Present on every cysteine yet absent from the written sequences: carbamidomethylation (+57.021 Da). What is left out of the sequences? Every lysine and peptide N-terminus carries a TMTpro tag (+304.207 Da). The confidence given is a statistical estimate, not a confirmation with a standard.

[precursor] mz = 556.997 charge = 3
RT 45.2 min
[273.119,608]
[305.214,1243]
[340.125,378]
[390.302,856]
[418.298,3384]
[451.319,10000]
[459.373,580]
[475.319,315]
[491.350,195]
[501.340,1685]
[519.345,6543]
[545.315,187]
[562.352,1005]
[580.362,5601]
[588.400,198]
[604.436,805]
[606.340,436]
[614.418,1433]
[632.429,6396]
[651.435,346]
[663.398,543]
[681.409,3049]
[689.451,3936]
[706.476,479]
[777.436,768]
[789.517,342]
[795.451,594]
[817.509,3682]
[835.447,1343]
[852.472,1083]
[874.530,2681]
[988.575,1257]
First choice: ITIGQGNTEK (very strong, 99%)
PTMs: only the fixed ones | Chemical formula: C60[13C]14H127N15[15N]4O23 | Theoretical neutral mass: 1667.9703 Da | Backbone bonds with an ion: 9 of 9 | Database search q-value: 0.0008 | Stretches of unproven order: none
Annotation:
y1 451.319
y2 580.362
y3 681.409
y4 795.451
y5 852.472
b1 418.298
b2 519.345
b3 632.429
b4 689.451
b5 817.509
b6 874.530
b7 988.575
y2-H2O 562.352
y3-H2O 663.398
y4-H2O 777.436
y5-NH3 835.447
b3-H2O 614.418
a1 390.302
a2 491.350
a3 604.436
a5 789.517
internal GNT 273.119
whole tag 305.214

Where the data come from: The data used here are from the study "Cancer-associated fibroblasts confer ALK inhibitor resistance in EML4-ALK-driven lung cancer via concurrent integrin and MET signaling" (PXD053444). Sample species: Homo sapiens. Conditions of this sample: run type: fraction series; extract: whole proteome (no phospho-enrichment); tmt channels: vehicle (DMSO) or ALK inhibitor (AL1), monoculture or coculture with fibroblasts, 4 replicates each; fraction: 18. Peptides were produced with trypsin as the protease. The experiment used Q Exactive as its mass spectrometer.